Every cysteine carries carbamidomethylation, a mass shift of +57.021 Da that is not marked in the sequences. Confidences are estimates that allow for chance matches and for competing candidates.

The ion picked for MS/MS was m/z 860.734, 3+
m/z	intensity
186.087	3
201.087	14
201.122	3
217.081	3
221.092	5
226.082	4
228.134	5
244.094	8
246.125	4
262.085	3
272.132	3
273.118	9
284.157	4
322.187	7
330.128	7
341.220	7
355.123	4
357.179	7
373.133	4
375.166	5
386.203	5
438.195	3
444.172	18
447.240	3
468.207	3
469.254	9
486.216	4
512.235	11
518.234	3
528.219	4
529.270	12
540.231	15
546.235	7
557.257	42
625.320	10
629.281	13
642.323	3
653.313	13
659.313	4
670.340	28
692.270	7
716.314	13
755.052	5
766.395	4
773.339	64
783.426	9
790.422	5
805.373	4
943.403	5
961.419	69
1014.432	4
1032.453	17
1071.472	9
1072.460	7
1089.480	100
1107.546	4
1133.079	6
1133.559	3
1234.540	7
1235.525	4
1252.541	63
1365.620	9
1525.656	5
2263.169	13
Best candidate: AEENIIIGNTCLYGATSGSCFFR, probability 99%
Elemental formula: C111H170N30O37S2
Explained intensity: 82%
Cleavages seen: 17 of 22
Neutral mass: 2579.180 Da
Order not shown by the fragments: A1-E2, G8-T10, T16-S17, F22-R23
Ion assignments:
ion	m/z
y10	1089.48
y8	961.42
y6	773.34
y11	1252.54
b5	557.26
b6	670.34
b4	444.17
y9	1032.45
b5-NH3	540.23
b2	201.09
y5	716.31
y4	629.28
b6-NH3	653.31
y3	469.25
int GNT	273.12
y10-H2O	1071.47
b7	783.43
y12	1365.62
int EN	244.09
y2	322.19
int NII	341.22
y11-H2O	1234.54
int ENI	357.18
y10-NH3	1072.46
b3	330.13
y13	1525.66
int NI	228.13
int YG	221.09
y8-H2O	943.40
int IGNT	386.20
int TCL	375.17
y11-NH3	1235.53
int EEN-H2O	355.12
int EENI	486.22
int EEN	373.13
int EN-H2O	226.08
y9-H2O	1014.43
b7-NH3	766.40
int TC	262.09

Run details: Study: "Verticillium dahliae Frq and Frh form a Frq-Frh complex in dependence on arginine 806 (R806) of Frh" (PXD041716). Sampled organism(s): Verticillium dahliae JR2. Conditions of this sample: strain: JR2; material: mycelium; medium: simulated xylem medium; time: 2 days; extract: GFP pull-down eluate. Proteolysis was carried out with trypsin. The data come from Q Exactive HF. The peak lists were processed by MaxQuant, which moves fragments of known charge to their 1+ m/z.